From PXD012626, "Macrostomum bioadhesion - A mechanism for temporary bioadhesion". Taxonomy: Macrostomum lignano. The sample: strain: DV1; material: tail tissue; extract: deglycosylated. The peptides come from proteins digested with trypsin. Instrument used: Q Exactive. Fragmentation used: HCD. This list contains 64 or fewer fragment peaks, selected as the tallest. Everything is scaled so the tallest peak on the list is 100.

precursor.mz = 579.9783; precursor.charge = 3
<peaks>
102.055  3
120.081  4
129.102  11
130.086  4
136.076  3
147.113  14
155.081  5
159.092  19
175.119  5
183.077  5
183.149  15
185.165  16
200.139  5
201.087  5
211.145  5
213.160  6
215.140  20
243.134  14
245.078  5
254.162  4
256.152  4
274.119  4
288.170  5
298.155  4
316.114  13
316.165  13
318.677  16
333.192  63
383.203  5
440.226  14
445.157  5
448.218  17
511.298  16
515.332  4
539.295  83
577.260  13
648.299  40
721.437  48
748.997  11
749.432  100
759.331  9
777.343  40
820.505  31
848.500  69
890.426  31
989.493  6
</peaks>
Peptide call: RPEGVPLVIEAEDWK
Match probability: 99%
Formula: C79H124N20O24
Calculated monoisotopic mass: 1736.9097 Da
Error: +1.9 ppm
Share of listed intensity explained: 94%
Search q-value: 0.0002
Peaks accounted for: imm. E (102.055); y1-18 (129.102); y1-17 (130.086); y1 (147.113); imm. W (159.092); int EA-18 (183.077); int PL-28 (183.149); int LV-28 (185.165); int EA (201.087); int PL (211.145); int LV (213.160); int IE-28 (215.140); int IE (243.134); int ED (245.078); b2 (254.162); int AED (316.114); y2-17 (316.165); b6^2 (318.677); y2 (333.192); b3 (383.203); b4 (440.226); int EAED (445.157); y3 (448.218); a5 (511.298); b5 (539.295); y4 (577.260); y5 (648.299); a7 (721.437); b7 (749.432); y6-18 (759.331); y6 (777.343); a8 (820.505); b8 (848.500); y7 (890.426); y8 (989.493)